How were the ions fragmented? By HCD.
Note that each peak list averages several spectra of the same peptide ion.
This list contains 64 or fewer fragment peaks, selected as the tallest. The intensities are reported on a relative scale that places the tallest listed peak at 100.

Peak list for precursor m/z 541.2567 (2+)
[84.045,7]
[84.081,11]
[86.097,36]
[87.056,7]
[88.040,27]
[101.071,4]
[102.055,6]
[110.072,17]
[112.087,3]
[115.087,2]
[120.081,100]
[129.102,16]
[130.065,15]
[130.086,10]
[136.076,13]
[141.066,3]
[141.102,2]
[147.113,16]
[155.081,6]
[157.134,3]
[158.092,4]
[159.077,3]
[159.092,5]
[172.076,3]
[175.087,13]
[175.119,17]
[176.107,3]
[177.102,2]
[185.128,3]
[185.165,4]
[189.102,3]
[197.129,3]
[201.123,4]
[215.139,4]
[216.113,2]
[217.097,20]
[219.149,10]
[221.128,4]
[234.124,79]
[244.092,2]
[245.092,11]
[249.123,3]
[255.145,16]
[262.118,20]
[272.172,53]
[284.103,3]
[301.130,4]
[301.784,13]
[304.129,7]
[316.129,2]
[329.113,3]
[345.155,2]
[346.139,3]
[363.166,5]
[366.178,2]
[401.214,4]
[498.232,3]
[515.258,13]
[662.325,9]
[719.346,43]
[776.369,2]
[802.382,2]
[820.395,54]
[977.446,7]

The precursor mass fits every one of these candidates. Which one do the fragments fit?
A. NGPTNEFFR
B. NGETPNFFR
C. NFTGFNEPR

C: NFTGFNEPR. Matched fragment ions of the b and y series: 2 for A, 2 for B and 9 for C.

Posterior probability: 99%
What each peak is: 120.081 imm F; 234.124 a2; 820.395 y7; 272.172 y2; 719.346 y6; 262.118 b2; 175.119 y1; 255.145 y2-NH3; 515.258 y4; 245.092 b2-NH3; 662.325 y5; 87.056 a1; 84.045 imm E-H2O; 102.055 imm E; 363.166 b3; 158.092 y1-NH3; 401.214 y3; 112.087 imm R-NH3; 141.066 int(TG-H2O); 249.123 y4-H2O++; 498.232 y4-NH3; 159.077 int(TG); 346.139 b3-NH3; 244.092 int(NE); 345.155 b3-H2O; 802.382 y7-H2O